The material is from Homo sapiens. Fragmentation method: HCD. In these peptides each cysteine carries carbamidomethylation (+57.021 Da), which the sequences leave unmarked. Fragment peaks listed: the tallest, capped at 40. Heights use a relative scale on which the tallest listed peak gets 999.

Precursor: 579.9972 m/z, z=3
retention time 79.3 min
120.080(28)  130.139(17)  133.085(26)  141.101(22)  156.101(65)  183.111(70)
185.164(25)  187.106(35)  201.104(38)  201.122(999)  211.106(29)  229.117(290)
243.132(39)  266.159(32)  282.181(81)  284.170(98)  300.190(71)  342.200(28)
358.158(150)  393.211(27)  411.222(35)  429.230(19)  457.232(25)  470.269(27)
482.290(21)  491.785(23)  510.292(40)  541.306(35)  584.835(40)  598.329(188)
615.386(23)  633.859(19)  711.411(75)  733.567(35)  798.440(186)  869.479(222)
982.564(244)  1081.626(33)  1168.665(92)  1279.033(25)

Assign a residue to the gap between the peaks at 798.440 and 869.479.
The spacing of 71.039 matches alanine (A), whose residue mass is 71.037.

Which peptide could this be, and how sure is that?
DIEVLSVLASLGASVHK (confidence 0.99)

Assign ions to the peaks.
y2 = 284.170, y4 = 470.269, y5 = 541.306, y6 = 598.329, y7 = 711.411, y8 = 798.440, y9 = 869.479, y10 = 982.564, y10²⁺ = 491.785, y11 = 1081.626, y12 = 1168.665, y12²⁺ = 584.835, b2 = 229.117, b3 = 358.158, b4 = 457.232, y2-H2O = 266.159, b2-H2O = 211.106, a2 = 201.122, a4 = 429.230, internal-SV = 187.106, internal-IE = 243.132, internal-VLS-H2O = 282.181, internal-VLS = 300.190, internal-IEV = 342.200

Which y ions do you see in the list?
y2, y4, y5, y6, y7, y8, y9, y10, y11 and y12.

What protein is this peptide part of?
Adenylosuccinate lyase (ADSL, P30566), residues 248 to 264.